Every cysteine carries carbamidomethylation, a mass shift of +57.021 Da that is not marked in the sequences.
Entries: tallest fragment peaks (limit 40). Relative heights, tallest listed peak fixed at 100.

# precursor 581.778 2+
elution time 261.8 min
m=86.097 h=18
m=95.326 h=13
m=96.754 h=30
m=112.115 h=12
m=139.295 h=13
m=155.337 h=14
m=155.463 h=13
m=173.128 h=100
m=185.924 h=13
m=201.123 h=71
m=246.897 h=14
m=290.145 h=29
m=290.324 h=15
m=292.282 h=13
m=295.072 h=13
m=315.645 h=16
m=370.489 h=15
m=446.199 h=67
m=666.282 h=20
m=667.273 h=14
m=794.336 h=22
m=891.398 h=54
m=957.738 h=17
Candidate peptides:
* TVAPGAGGFDDR (prob. 90%)
Modified residues: none; Molecular formula: C49H75N15O18; Intensity explained: 60%; Protein match: Coatomer subunit alpha (TRIADDRAFT_24616, B3RTT6); Residues: 171-182; Neutral mass: 1161.541 Da; Order taken from the database: T1-V2, G5-A6, G7-D10, D11-R12
Fragment annotation: 173.128 (a2+), 201.123 (b2+), 446.199 (y9++), 891.398 (y9+), 290.145 (y2+), 794.336 (y8+), 666.282 (y6+)

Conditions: Sample: Trichoplax sp. H2. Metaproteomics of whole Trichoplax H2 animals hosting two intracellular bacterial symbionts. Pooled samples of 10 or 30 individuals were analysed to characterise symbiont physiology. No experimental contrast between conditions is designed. Conditions of this sample: material: whole animals. Proteolytic enzyme: trypsin. Instrument and fragmentation method: Q Exactive, HCD.